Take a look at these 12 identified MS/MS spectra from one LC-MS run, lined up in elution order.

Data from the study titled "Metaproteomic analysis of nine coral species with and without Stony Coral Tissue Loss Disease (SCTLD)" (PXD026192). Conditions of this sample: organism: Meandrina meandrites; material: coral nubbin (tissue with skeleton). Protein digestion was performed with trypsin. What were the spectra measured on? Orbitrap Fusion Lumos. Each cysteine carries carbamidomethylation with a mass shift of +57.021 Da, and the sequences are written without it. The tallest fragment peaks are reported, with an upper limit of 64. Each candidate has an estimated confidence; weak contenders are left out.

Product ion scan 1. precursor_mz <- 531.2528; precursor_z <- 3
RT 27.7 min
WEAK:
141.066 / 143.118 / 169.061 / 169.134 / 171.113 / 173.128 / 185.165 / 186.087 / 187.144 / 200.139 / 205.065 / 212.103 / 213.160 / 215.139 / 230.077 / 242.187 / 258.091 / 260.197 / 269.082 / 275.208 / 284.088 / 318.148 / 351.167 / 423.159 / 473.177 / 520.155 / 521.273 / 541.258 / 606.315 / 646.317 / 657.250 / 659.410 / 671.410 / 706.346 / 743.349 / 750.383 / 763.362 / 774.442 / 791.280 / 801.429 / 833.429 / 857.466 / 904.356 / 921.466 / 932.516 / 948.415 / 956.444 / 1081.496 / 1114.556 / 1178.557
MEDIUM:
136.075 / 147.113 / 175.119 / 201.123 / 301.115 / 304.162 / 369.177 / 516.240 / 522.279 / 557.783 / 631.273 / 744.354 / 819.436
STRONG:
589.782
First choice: ANDIPCM(ox)DAEALKK (confident, 99%)
Mods: oxidation on M7
Molecular formula: C65H110N18O24S2
Matched intensity: 37%
Precursor neutral mass: 1590.737 Da
Order not shown by the fragments: A1-N2, A9-L12
Fragment assignments: 147.11 (y1 +K) | 275.21 (y2 +K) | 659.41 (y6) | 774.44 (y7 +D) | 921.47 (y8 +M(ox)) | 1081.50 (y9 +C) | 541.26 (y9++) | 1178.56 (y10 +P) | 589.78 (y10++) | 646.32 (y11++ +I) | 186.09 (b2 +AN) | 301.12 (b3 +D) | 1114.56 (y10-CH4SO) | 557.78 (y10-CH4SO++) | 169.06 (b2-NH3) | 284.09 (b3-NH3) | 520.16 (internal PCM(ox)D)

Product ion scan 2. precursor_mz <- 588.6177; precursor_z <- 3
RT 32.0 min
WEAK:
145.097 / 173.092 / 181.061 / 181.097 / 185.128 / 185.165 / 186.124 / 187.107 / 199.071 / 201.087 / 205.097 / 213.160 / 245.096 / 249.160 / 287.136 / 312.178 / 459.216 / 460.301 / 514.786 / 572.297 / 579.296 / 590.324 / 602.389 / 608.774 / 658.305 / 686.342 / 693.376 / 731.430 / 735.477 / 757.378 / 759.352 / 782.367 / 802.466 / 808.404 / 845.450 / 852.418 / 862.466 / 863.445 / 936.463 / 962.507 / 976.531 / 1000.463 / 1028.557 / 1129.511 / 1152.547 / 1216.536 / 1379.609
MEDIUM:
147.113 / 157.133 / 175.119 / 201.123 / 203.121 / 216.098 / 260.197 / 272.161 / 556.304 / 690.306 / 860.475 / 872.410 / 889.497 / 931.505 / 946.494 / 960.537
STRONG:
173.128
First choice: TVAIYSEQDANLM(ox)HR (confident, 99%)
Mods: oxidation on M13
Molecular formula: C74H118N22O26S
Matched intensity: 43%
Precursor neutral mass: 1762.831 Da
Order not shown by the fragments: T1-V2
Fragment assignments: 175.12 (y1 +R) | 312.18 (y2 +H) | 459.22 (y3 +M(ox)) | 572.30 (y4 +L) | 686.34 (y5 +N) | 757.38 (y6 +A) | 872.41 (y7 +D) | 1000.46 (y8 +Q) | 1129.51 (y9 +E) | 1216.54 (y10 +S) | 608.77 (y10++) | 1379.61 (y11 +Y) | 690.31 (y11++) | 782.37 (y13++ +AI) | 201.12 (b2 +TV) | 272.16 (b3 +A) | 693.38 (y6-CH4SO) | 808.40 (y7-CH4SO) | 936.46 (y8-CH4SO) | 1152.55 (y10-CH4SO) | 658.31 (y11-CH4SO++) | 173.13 (a2)

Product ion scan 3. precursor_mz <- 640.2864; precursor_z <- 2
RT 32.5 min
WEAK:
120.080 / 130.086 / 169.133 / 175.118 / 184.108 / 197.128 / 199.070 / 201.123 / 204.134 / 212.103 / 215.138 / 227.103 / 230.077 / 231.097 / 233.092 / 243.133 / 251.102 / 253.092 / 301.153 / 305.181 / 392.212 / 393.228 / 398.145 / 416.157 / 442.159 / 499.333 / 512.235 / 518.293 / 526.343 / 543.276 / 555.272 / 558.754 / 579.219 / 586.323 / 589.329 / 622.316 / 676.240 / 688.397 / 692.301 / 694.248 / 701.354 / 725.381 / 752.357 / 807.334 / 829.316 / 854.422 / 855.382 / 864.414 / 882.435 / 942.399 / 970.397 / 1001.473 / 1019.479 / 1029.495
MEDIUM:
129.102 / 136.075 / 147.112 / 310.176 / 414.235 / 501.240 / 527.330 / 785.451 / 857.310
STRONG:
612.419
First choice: YDHYDYLYK (confident, 99%)
Mods: none
Molecular formula: C62H78N12O18
Matched intensity: 45%
Precursor neutral mass: 1278.558 Da
Order not shown by the fragments: none
Fragment assignments: 147.11 (y1 +K) | 310.18 (y2 +Y) | 586.32 (y4 +YL) | 701.35 (y5 +D) | 864.41 (y6 +Y) | 1001.47 (y7 +H) | 501.24 (y7++) | 558.75 (y8++ +D) | 416.16 (b3 +YDH) | 579.22 (b4 +Y) | 694.25 (b5 +D) | 857.31 (b6 +Y) | 970.40 (b7 +L) | 129.10 (y1-H2O) | 130.09 (y1-NH3) | 398.15 (b3-H2O) | 676.24 (b5-H2O) | 251.10 (a2) | 829.32 (a6) | 942.40 (a7) | 442.16 (internal YDY) | 136.08 (imm. Y)

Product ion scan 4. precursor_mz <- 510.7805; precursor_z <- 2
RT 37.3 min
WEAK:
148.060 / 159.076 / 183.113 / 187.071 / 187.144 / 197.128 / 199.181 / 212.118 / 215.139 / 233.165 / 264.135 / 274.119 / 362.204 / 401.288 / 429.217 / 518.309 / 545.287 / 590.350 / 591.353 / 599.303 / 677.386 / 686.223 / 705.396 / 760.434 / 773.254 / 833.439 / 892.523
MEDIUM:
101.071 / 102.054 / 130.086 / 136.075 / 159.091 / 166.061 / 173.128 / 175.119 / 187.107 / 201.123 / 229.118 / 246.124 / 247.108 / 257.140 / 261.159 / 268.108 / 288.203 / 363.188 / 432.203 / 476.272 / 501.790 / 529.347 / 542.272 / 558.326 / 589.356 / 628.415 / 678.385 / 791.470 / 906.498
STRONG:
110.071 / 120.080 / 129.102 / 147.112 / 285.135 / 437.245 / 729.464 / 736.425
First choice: FHFLISEK (confident, 99%)
Mods: none
Molecular formula: C50H73N11O12
Matched intensity: 43%
Precursor neutral mass: 1019.546 Da
Order not shown by the fragments: S6-E7
Fragment assignments: 147.11 (y1 +K) | 363.19 (y3 +SE) | 476.27 (y4 +I) | 589.36 (y5 +L) | 736.43 (y6 +F) | 437.25 (y7++ +H) | 285.14 (b2 +FH) | 432.20 (b3 +F) | 545.29 (b4 +L) | 129.10 (y1-H2O) | 130.09 (y1-NH3) | 257.14 (a2) | 102.05 (imm. E) | 110.07 (imm. H) | 120.08 (imm. F)

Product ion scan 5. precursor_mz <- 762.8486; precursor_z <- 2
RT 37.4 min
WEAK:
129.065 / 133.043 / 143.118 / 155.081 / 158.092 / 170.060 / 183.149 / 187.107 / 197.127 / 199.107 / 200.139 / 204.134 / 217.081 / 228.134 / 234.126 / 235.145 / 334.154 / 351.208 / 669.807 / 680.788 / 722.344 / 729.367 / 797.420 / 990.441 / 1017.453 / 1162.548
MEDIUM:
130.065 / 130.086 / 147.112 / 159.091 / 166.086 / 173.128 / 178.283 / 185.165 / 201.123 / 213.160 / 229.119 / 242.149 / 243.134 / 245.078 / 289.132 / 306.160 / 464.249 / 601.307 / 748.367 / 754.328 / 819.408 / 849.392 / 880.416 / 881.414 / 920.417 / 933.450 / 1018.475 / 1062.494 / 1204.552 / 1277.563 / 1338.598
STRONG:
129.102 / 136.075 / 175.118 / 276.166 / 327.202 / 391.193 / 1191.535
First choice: WFEENAFHTSTR (confident, 99%)
Mods: none
Molecular formula: C69H93N19O21
Matched intensity: 34%
Precursor neutral mass: 1523.683 Da
Order not shown by the fragments: T9-S10
Fragment assignments: 175.12 (y1 +R) | 276.17 (y2 +T) | 464.25 (y4 +TS) | 601.31 (y5 +H) | 748.37 (y6 +F) | 819.41 (y7 +A) | 933.45 (y8 +N) | 1062.49 (y9 +E) | 1191.54 (y10 +E) | 1338.60 (y11 +F) | 669.81 (y11++) | 334.15 (b2 +WF) | 158.09 (y1-NH3) | 306.16 (a2) | 754.33 (parent-NH3++) | 159.09 (imm. W)

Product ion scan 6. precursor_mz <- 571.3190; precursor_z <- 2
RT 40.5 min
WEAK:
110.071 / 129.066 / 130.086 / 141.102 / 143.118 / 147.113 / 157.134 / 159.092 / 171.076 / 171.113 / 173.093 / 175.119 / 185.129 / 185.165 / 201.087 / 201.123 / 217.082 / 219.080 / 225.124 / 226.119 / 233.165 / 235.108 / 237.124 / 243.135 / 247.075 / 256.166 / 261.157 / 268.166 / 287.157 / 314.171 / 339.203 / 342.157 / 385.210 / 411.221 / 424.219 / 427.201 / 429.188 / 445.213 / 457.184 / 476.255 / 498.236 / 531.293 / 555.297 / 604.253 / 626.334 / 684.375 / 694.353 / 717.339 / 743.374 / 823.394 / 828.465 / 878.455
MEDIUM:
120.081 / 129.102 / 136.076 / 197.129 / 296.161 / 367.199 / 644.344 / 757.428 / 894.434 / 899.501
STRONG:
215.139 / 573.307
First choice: EIAALAPPTMK (confident, 99%)
Mods: none
Molecular formula: C51H88N12O15S
Matched intensity: 60%
Precursor neutral mass: 1140.623 Da
Order not shown by the fragments: E1-I2, P8-M10
Fragment assignments: 147.11 (y1 +K) | 476.26 (y4 +PTM) | 573.31 (y5 +P) | 287.16 (y5++) | 644.34 (y6 +A) | 757.43 (y7 +L) | 828.47 (y8 +A) | 899.50 (y9 +A) | 243.14 (b2 +EI) | 314.17 (b3 +A) | 385.21 (b4 +A) | 129.10 (y1-H2O) | 130.09 (y1-NH3) | 555.30 (y5-H2O) | 626.33 (y6-H2O) | 225.12 (b2-H2O) | 296.16 (b3-H2O) | 367.20 (b4-H2O) | 215.14 (a2) | 157.13 (internal IA-CO) | 185.13 (internal IA) | 256.17 (internal IAA) | 427.20 (internal PPTM)
Another precursor seems to contribute: DFGHFLYNK, 2+, precursor 570.78. Ions: 261.16 (y2) | 424.22 (y3) | 457.18 (b4) | 604.25 (b5) | 684.38 (y5) | 717.34 (b6) | 878.46 (y7)

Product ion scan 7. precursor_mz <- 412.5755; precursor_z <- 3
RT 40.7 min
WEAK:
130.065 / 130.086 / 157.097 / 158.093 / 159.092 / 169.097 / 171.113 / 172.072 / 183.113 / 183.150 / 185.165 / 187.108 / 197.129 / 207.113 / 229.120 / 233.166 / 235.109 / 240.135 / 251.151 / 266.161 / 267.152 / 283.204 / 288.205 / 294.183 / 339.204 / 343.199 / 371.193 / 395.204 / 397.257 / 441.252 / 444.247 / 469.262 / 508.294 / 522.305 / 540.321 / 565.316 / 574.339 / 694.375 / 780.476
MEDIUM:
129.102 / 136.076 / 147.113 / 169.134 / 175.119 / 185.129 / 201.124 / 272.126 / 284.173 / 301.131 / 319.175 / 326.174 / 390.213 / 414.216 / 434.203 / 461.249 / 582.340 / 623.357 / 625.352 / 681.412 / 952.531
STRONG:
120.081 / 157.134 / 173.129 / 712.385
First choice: AIVGDVVNALHK (confident, 99%)
Mods: none
Molecular formula: C55H94N16O16
Matched intensity: 31%
Precursor neutral mass: 1234.705 Da
Order not shown by the fragments: A1-I2, V3-D5, N8-A9
Fragment assignments: 147.11 (y1 +K) | 284.17 (y2 +H) | 397.26 (y3 +L) | 582.34 (y5 +NA) | 681.41 (y6 +V) | 780.48 (y7 +V) | 185.13 (b2 +AI) | 129.10 (y1-H2O) | 130.09 (y1-NH3) | 266.16 (y2-H2O) | 565.32 (y5-NH3) | 157.13 (a2) | 272.13 (internal VGD) | 371.19 (internal VGDV)

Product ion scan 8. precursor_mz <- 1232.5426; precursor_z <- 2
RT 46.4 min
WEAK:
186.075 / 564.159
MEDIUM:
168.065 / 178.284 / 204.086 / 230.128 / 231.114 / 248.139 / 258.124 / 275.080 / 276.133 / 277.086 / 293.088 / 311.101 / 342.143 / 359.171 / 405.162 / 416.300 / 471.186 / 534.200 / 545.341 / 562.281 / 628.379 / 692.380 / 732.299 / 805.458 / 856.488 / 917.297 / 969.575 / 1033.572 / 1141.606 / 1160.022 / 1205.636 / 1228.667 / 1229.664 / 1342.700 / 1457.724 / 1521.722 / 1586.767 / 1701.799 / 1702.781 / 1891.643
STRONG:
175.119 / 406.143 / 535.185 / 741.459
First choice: QFM(ox)EFDEDNSGDIDIM(ox)ELKR (fairly confident, 90%)
Mods: oxidation on M3 and oxidation on M16
Molecular formula: C103H158N26O40S2
Matched intensity: 62%
Precursor neutral mass: 2463.071 Da
Order not shown by the fragments: Q1-F2, M3-E7, D8-S10, G11-D12, I13-D14, L18-K19
Fragment assignments: 175.12 (y1 +R) | 416.30 (y3 +LK) | 545.34 (y4 +E) | 692.38 (y5 +M(ox)) | 805.46 (y6 +I) | 1033.57 (y8 +ID) | 1205.64 (y10 +GD) | 1521.72 (y13 +DNS) | 276.13 (b2 +QF) | 628.38 (y5-CH4SO) | 741.46 (y6-CH4SO) | 856.49 (y7-CH4SO) | 969.58 (y8-CH4SO) | 1342.70 (y12-CH4SO) | 1457.72 (y13-CH4SO) | 1586.77 (y14-CH4SO) | 1701.80 (y15-CH4SO) | 258.12 (b2-H2O) | 359.17 (b3-CH4SO) | 405.16 (b3-H2O) | 406.14 (b3-NH3) | 534.20 (b4-H2O) | 535.19 (b4-NH3) | 248.14 (a2)

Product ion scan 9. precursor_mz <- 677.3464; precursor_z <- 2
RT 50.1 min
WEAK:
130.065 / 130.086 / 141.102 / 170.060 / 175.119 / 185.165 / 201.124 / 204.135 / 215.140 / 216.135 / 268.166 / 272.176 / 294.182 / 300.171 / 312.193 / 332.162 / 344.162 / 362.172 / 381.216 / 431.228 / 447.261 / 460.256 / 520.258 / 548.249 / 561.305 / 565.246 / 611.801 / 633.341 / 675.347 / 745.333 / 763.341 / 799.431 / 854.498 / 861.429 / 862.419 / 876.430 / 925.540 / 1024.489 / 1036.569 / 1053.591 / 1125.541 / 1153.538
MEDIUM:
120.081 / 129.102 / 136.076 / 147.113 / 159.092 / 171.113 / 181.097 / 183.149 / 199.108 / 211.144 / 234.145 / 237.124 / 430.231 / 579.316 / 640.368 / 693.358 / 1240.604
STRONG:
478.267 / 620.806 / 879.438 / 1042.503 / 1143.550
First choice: LPTYWNTPFSK (confident, 99%)
Mods: none
Molecular formula: C66H92N14O17
Matched intensity: 81%
Precursor neutral mass: 1352.678 Da
Order not shown by the fragments: none
Fragment assignments: 147.11 (y1 +K) | 234.15 (y2 +S) | 381.22 (y3 +F) | 478.27 (y4 +P) | 579.32 (y5 +T) | 693.36 (y6 +N) | 879.44 (y7 +W) | 1042.50 (y8 +Y) | 1143.55 (y9 +T) | 1240.60 (y10 +P) | 620.81 (y10++) | 211.14 (b2 +LP) | 312.19 (b3 +T) | 876.43 (b7) | 129.10 (y1-H2O) | 130.09 (y1-NH3) | 216.14 (y2-H2O) | 460.26 (y4-H2O) | 561.31 (y5-H2O) | 675.35 (y6-H2O) | 861.43 (y7-H2O) | 862.42 (y7-NH3) | 1024.49 (y8-H2O) | 1125.54 (y9-H2O) | 611.80 (y10-H2O++) | 294.18 (b3-H2O) | 183.15 (a2) | 171.11 (internal PT-CO) | 181.10 (internal PT-H2O) | 199.11 (internal PT) | 332.16 (internal PFS) | 344.16 (internal PTY-H2O) | 362.17 (internal PTY) | 548.25 (internal PTYW) | 565.25 (internal TYWN) | 763.34 (internal PTYWNT) | 120.08 (imm. F) | 136.08 (imm. Y) | 159.09 (imm. W)

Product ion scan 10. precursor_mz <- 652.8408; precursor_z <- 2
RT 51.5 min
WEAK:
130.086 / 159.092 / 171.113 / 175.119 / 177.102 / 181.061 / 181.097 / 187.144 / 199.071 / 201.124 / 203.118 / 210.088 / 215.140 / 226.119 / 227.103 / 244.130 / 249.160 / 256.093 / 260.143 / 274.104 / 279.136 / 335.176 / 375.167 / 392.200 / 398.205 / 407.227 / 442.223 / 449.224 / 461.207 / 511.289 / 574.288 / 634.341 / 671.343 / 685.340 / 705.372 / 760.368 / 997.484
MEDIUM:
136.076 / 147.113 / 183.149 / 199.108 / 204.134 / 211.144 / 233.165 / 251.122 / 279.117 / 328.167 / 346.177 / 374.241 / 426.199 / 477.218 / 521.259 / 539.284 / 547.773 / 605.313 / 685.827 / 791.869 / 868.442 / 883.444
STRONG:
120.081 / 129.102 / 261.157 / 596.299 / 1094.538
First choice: LPPEYAIWMGK (confident, 99%)
Mods: none
Molecular formula: C63H93N13O15S
Matched intensity: 41%
Precursor neutral mass: 1303.667 Da
Order not shown by the fragments: none
Fragment assignments: 147.11 (y1 +K) | 204.13 (y2 +G) | 335.18 (y3 +M) | 521.26 (y4 +W) | 634.34 (y5 +I) | 705.37 (y6 +A) | 868.44 (y7 +Y) | 997.48 (y8 +E) | 1094.54 (y9 +P) | 547.77 (y9++) | 596.30 (y10++ +P) | 211.14 (b2 +LP) | 671.34 (b6) | 129.10 (y1-H2O) | 130.09 (y1-NH3) | 183.15 (a2) | 461.21 (internal PEYA) | 574.29 (internal PEYAI) | 760.37 (internal PEYAIW) | 136.08 (imm. Y) | 159.09 (imm. W)

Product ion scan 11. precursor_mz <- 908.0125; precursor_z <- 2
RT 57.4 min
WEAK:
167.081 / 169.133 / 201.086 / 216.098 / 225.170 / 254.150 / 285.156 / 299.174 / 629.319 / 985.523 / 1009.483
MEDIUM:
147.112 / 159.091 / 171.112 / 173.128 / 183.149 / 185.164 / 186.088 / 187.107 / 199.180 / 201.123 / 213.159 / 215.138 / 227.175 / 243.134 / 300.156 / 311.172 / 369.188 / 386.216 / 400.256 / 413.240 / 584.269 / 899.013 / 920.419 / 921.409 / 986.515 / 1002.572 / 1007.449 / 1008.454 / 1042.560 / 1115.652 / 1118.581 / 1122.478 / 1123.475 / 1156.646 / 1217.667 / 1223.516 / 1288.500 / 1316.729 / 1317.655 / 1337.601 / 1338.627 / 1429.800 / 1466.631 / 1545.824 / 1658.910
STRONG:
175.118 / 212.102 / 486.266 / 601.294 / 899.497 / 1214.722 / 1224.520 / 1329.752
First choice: RITDDVIASFVVLPNR (confident, 99%)
Mods: none
Molecular formula: C81H135N23O24
Matched intensity: 46%
Precursor neutral mass: 1814.010 Da
Order not shown by the fragments: T3-D4, A8-F10, P14-N15
Fragment assignments: 175.12 (y1 +R) | 386.22 (y3 +PN) | 1002.57 (y9) | 1115.65 (y10 +I) | 1214.72 (y11 +V) | 1329.75 (y12 +D) | 1545.82 (y14 +TD) | 1658.91 (y15 +I) | 486.27 (b4) | 601.29 (b5 +D) | 1118.58 (b10) | 1316.73 (b12 +VV) | 1429.80 (b13 +L) | 369.19 (y3-NH3) | 584.27 (b5-NH3) | 899.50 (parent-NH3++) | 185.16 (internal VI-CO) | 212.10 (internal PN) | 213.16 (internal VI) | 215.14 (internal IT)

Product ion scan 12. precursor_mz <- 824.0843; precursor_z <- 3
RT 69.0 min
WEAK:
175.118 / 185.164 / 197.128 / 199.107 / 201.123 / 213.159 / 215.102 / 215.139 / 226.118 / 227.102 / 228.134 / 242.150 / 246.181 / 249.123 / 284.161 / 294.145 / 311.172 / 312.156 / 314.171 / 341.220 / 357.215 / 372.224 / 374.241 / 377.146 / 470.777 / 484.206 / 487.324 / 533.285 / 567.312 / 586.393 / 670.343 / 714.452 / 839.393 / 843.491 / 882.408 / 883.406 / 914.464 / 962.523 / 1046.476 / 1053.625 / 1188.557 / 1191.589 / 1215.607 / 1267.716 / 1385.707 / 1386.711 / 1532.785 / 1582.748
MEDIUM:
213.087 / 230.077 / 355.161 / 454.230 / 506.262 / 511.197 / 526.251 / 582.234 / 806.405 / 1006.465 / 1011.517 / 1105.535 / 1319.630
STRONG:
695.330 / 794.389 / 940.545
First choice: NPVDGDIGAVFGLGFPPFHGGPFR (fairly confident, 90%)
Mods: none
Molecular formula: C117H164N30O30
Matched intensity: 14%
Precursor neutral mass: 2469.231 Da
Order not shown by the fragments: N1-V3, D4-A9, G12-L13, G14-F15, P17-F18, G20-F23
Fragment assignments: 175.12 (y1 +R) | 533.29 (y5) | 670.34 (y6 +H) | 914.46 (y8 +PF) | 1011.52 (y9 +P) | 506.26 (y9++) | 1215.61 (y11 +GF) | 1385.71 (y13 +GL) | 1532.79 (y14 +F) | 311.17 (b3 +NPV) | 839.39 (b9) | 294.15 (b3-NH3) | 1386.71 (y13 isotope)